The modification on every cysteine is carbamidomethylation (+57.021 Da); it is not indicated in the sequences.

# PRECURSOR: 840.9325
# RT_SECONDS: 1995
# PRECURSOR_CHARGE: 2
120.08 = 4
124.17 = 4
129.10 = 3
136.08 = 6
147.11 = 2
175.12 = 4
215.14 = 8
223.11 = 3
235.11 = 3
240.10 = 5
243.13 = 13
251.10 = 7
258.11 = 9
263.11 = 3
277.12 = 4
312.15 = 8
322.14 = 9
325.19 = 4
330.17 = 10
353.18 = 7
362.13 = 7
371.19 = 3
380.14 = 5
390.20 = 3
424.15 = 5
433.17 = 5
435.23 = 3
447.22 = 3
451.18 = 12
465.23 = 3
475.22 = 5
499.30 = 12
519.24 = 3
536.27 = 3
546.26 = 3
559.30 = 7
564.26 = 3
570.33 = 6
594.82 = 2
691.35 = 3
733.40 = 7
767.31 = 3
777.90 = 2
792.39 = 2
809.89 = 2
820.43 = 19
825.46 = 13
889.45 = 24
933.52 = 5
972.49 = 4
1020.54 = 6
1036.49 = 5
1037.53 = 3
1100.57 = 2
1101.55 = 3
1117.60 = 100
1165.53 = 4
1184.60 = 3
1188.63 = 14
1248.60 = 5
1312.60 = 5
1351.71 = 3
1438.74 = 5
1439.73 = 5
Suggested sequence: IESYAPSLSYAPVGAR, probability 99%
Mods: none; Elemental formula: C76H117N19O24; Calculated monoisotopic mass: 1679.8519 Da; Error: -0.9 ppm; Share of listed intensity explained: 67%; Protein: Protein FLUORESCENT IN BLUE LIGHT, chloroplastic (FLU, Q940U6); Protein's organism: Arabidopsis thaliana; Residues the ladder does not order: I1-E2, P12-A15
Assigned peaks:
m/z 1117.60: y11
m/z 820.43: y8
m/z 1188.63: y12
m/z 243.13: b2
m/z 451.18: internal ESYA
m/z 499.30: y5
m/z 330.17: b3
m/z 322.14: internal SYA
m/z 312.15: b3-H2O
m/z 215.14: a2
m/z 559.30: y11++
m/z 362.13: internal ESY-H2O
m/z 733.40: y7
m/z 251.10: internal SY
m/z 570.33: y6
m/z 1020.54: y10
m/z 136.08: imm. Y
m/z 380.14: internal ESY
m/z 1439.73: y14 isotope
m/z 1438.74: y14
m/z 475.22: b4-H2O
m/z 933.52: y9
m/z 325.19: internal APVG
m/z 175.12: y1
m/z 536.27: a5
m/z 235.11: internal YA
m/z 223.11: internal SY-CO
m/z 546.26: b5-H2O
m/z 564.26: b5
m/z 594.82: y12++
m/z 1100.57: y11-NH3
Likely also present: EQIFEM[+15.9949]PTGGAAIM[+15.9949]R (2+), giving b2 258.11, b3 371.19, y7 691.35, y9 889.45, y10 1036.49, y11 1165.53, y12 1312.60

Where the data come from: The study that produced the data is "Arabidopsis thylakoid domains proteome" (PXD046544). The specimen is from Arabidopsis thaliana. Protease used: trypsin. Acquired on Q Exactive with HCD.